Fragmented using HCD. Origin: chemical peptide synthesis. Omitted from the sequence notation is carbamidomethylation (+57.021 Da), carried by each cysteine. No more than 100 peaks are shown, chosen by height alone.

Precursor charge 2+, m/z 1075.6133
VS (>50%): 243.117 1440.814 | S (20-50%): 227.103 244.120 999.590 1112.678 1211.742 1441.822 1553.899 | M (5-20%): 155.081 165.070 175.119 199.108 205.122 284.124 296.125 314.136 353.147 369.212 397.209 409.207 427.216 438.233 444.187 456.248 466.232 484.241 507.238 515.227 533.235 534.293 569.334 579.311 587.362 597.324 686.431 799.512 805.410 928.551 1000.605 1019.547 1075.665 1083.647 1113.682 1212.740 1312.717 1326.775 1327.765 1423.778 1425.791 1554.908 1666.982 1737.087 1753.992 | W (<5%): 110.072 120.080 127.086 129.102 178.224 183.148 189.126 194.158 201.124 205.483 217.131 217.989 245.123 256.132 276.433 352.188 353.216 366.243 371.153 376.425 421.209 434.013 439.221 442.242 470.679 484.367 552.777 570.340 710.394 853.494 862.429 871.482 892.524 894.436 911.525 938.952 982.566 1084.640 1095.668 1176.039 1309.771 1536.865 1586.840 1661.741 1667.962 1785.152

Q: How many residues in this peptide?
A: Its length is 20 residues.

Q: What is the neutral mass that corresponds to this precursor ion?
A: It is 2149.212 Da, since (m/z − 1.00728) × 2 gives that value.

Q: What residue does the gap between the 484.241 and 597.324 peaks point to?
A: The gap is 113.083, which matches leucine or isoleucine (L/I), residue mass 113.084.

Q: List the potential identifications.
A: LGPESLINDVLAELVRLGNK 0.99

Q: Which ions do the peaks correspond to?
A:
- y5, 587.362
- y6 +V, 686.431
- y7 +L, 799.512
- y8 +E, 928.551
- y9 +A, 999.590
- y10 +L, 1112.678
- y11 +V, 1211.742
- y12 +D, 1326.775
- y13 +N, 1440.814
- y14 +I, 1553.899
- y15 +L, 1666.982
- y16 +S, 1753.992
- b4, 397.209
- b5 +S, 484.241
- b6 +L, 597.324
- y1-H2O, 129.102
- y8-NH3, 911.525
- y9-NH3, 982.566
- y13-NH3, 1423.778
- y14-NH3, 1536.865
- b5-H2O, 466.232
- b6-H2O, 579.311
- a4, 369.212
- a5, 456.248
- internal-GP-CO, 127.086
- internal-GP, 155.081
- internal-PE-CO, 199.108
- internal-SL, 201.124
- internal-PE, 227.103
- internal-GPE, 284.124
- internal-PES-H2O, 296.125
- internal-PES, 314.136
- internal-GPES, 371.153
- internal-PESL, 427.216
- y10 isotope, 1113.682
- y11 isotope, 1212.740
- y13 isotope, 1441.822
- y14 isotope, 1554.908

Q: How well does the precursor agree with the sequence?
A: By calculation the m/z is 1075.6126, which means an error of +0.6 ppm.

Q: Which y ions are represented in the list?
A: y5, y6, y7, y8, y9, y10, y11, y12, y13, y14, y15 and y16.

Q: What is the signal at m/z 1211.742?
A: m/z 1211.742 is assigned as y11, that is, the last 11 residues (VLAELVRLGNK), charge 1+.